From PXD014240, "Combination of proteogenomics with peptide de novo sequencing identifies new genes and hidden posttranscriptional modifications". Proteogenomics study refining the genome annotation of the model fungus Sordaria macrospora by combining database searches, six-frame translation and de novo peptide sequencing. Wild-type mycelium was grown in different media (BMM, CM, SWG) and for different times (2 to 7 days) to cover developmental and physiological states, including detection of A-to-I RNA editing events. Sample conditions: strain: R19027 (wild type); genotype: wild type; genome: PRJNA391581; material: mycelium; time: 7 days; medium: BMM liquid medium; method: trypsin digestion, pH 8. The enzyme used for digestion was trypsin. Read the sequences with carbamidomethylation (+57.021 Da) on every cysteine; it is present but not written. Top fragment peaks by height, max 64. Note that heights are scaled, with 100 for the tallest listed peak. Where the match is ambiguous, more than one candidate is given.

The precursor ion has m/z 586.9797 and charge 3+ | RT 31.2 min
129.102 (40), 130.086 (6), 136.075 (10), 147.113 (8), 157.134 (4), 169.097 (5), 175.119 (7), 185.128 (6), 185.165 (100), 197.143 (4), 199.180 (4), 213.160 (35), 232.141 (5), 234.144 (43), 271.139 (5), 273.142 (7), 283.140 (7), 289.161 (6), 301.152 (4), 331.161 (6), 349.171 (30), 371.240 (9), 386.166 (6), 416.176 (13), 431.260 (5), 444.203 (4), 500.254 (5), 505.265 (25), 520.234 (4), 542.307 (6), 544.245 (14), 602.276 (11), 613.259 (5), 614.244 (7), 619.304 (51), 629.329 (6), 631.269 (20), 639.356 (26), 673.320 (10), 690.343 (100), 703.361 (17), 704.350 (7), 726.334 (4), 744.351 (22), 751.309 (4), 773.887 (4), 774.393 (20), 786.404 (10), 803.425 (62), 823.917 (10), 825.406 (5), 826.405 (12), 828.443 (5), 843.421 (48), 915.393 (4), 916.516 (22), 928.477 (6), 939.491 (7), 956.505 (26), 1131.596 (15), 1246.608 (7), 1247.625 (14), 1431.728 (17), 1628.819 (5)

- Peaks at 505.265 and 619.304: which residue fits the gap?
  Observed 114.039, residue mass 114.043, matched to asparagine (N).

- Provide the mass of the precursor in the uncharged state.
  Mass (neutral) 1757.917 Da, computed as (m/z − 1.00728) × 3.

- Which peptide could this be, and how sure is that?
  IVDGKDSQILANGVDSK
Estimated probability: 99%

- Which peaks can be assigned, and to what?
  185.17 [a2] | 690.34 [y7] | 803.43 [y8] | 619.30 [y6] | 843.42 [b8] | 234.14 [y2] | 129.10 [y1-18] | 213.16 [b2] | 349.17 [y3] | 956.51 [b9] | 505.27 [y5] | 916.52 [y9] | 1431.73 [y14] | 1131.60 [y11] | 416.18 [DGKD internal] | 826.41 [b8-17] | 602.28 [y6-17] | 786.40 [y8-17] | 673.32 [y7-17] | 147.11 [y1] | 185.13 [LA internal] | 130.09 [y1-17] | 386.17 [NGVD internal] | 331.16 [y3-18] | 1628.82 [y16-17] | 271.14 [NGV internal] | 825.41 [b8-18] | 157.13 [LA-28 internal] | 773.89 [y15(2+)] | 301.15 [y6-18(2+)]